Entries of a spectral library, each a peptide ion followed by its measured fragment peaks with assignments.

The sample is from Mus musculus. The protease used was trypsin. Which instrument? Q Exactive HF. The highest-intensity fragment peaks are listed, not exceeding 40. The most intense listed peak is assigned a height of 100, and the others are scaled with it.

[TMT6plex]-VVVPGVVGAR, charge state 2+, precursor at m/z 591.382
230.17 <100> tag ion, 428.31 <46> b2, 329.24 <45> b1, 175.12 <35> y1, 655.39 <34> y7, 527.38 <34> b3, 301.24 <28> a1, 853.53 <25> y9, 254.15 <25> internal VPG, 681.45 <23> b5
1024.63 <20>, 1026.64 <20>, 353.22 <17> internal VVPG, 158.09 <16> y1-17, 155.08 <11> internal PG, 780.52 <11> b6, 638.36 <10> y7-17, 754.46 <10> y8, 376.28 <10>, 325.22 <9>
211.78 <9>, 188.16 <8>, 952.59 <8>, 248.18 <7>, 385.22 <7> y4-17, 361.21 <7>, 400.31 <7> a2, 159.09 <7>, 1023.64 <7>, 371.67 <7>
286.15 <7> y3-17, 499.38 <6> a3, 303.18 <6> y3, 595.36 <6>, 186.15 <5>, 752.52 <5> a6, 226.16 <5>, 229.13 <4> y2-17, 173.15 <4>, 176.16 <4>
Conf.: very high, 99%

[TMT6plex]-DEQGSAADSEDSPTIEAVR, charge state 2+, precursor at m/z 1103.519
872.48 <100> y8, 345.20 <80> b1, 175.12 <62> y1, 474.24 <57> b2, 345.22 <41> y3, 446.24 <41> a2, 1003.45 <38> b8, 230.17 <38> tag ion, 602.30 <37> b3, 746.35 <34> b5
1203.58 <32> y11, 659.32 <24> b4, 273.21 <24>, 817.39 <21> b6, 718.36 <21> a5, 574.30 <19> a3, 1334.55 <18> b11, 888.42 <18> b7, 785.45 <17> y7, 158.09 <13> y1-17
171.11 <13> internal AV, 181.10 <12> internal PT-18, 491.27 <12>, 789.39 <12> a6, 987.51 <11> y9, 199.11 <11> internal PT, 728.34 <9> b5-18, 474.27 <9> y4, 176.16 <9>, 1605.74 <9>
441.23 <8> internal PTIE, 1421.59 <8> b12, 799.38 <8> b6-18, 257.16 <8> y2-17, 268.13 <8>, 842.47 <7>, 2048.91 <7>, 1219.53 <7> b10, 294.18 <7>, 143.12 <7> internal AV-28
Conf.: very high, 99%

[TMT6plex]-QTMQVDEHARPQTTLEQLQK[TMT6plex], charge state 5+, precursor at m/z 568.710
376.28 <100> y1, 504.34 <69> y2, 230.17 <68> tag ion, 487.31 <48> y2-17, 476.24 <26>, 932.47 <25> b6, 982.56 <25>, 459.28 <24> b2, 718.38 <23> b4, 590.32 <21> b3
981.56 <20>, 918.46 <17> b14-18^2 iso1, 979.55 <15>, 358.23 <15> b1, 1061.52 <14> b7, 661.45 <14>, 917.96 <14> b14-18^2, 612.31 <13>, 617.42 <12> y3, 243.67 <10>
978.55 <10>, 904.95 <10>, 578.63 <10>, 926.96 <10> b14^2, 197.13 <9>, 776.47 <9>, 912.97 <9>, 618.31 <9> b14^3, 548.36 <8>, 486.32 <8> y2-18
244.16 <8> y2-17^2, 584.96 <8>, 447.31 <7>, 606.64 <7>, 713.36 <7> b10^2, 867.43 <7> b13-18^2, 970.01 <7>, 1048.53 <7>, 211.42 <7>, 817.45 <6> b5
Conf.: very high, 99%

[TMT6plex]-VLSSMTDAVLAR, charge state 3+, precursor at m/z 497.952
441.26 <100>, 230.17 <69> tag ion, 616.39 <66> b4, 329.24 <64> b1, 529.35 <61> b3, 442.32 <56> b2, 175.12 <54> y1, 598.38 <38> b4-18, 458.31 <36> y4, 359.24 <34> y3
511.34 <30> b3-18, 644.37 <29> y6, 301.24 <26> a1, 440.76 <23>, 588.39 <22> a4, 839.48 <21>, 229.13 <19> y2-17, 217.08 <18> internal TD, 745.42 <17> y7, 246.16 <15> y2
432.75 <15>, 342.21 <15> y3-17, 248.18 <15>, 158.09 <13> y1-17, 726.39 <13>, 288.12 <12> internal TDA, 286.14 <12> internal DAV, 837.47 <11>, 836.47 <11>, 377.23 <11>
963.50 <10> b7, 725.39 <10>, 376.28 <10>, 723.38 <9>, 120.08 <9>, 171.08 <9>, 418.75 <8>, 358.23 <8>, 747.43 <8> b5, 580.37 <7>
Conf.: very high, 99%

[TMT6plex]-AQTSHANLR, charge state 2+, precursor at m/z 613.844
212.31 <100>, 230.17 <95> tag ion, 617.35 <64> b4, 175.12 <54> y1, 304.04 <36>, 1069.56 <36>, 377.71 <34> b5^2, 1072.56 <33>, 1071.57 <29>, 273.21 <28> a1
1068.56 <27>, 301.21 <25> b1, 754.41 <25> b5, 429.27 <24> b2, 726.41 <22> a5, 368.70 <14> b5-18^2, 473.28 <13> y4, 363.71 <13>, 530.31 <13> b3, 470.25 <13> b7^2
599.34 <12> b4-18, 926.48 <11> y8, 610.34 <11> y5, 121.07 <10>, 185.13 <10>, 288.20 <9> y2, 1128.04 <9>, 502.32 <9> a3, 997.52 <9>, 697.38 <9> y6
323.15 <9> internal HAN, 158.09 <8> y1-17, 200.14 <8>, 336.43 <8>, 305.14 <7>, 188.09 <7>
Conf.: very high, 99%

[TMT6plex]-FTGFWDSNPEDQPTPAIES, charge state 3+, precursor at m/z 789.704
169.10 <100> internal PA, 682.38 <99> b4, 217.08 <75> y2-18, 230.17 <75> tag ion, 159.09 <57> imm. W, 535.31 <56> b3, 983.48 <54> b6, 199.11 <45> internal PT, 654.38 <45> a4, 342.13 <43> internal PED
141.10 <37> internal PA-28, 227.10 <36> internal PE, 377.24 <34> b1, 1184.56 <27> b8, 470.19 <27> internal PEDQ, 181.10 <26> internal PT-18, 120.08 <26> imm. F, 243.13 <24> internal IE, 478.29 <24> b2, 282.18 <23> internal PAI
359.16 <22>, 171.11 <21> internal PT-28, 199.07 <19>, 868.46 <17> b5, 285.09 <16>, 376.28 <16>, 349.24 <14> a1, 411.22 <14> internal PAIE, 1070.52 <14> b7, 215.14 <14> internal IE-28
367.20 <13> internal PTPA, 840.46 <12> a5, 187.09 <12>, 516.27 <11> y5, 209.09 <11> internal PE-18, 136.08 <11>, 302.11 <11> internal WD, 452.18 <10>, 244.09 <10> internal DQ, 248.18 <10>
Conf.: very high, 99%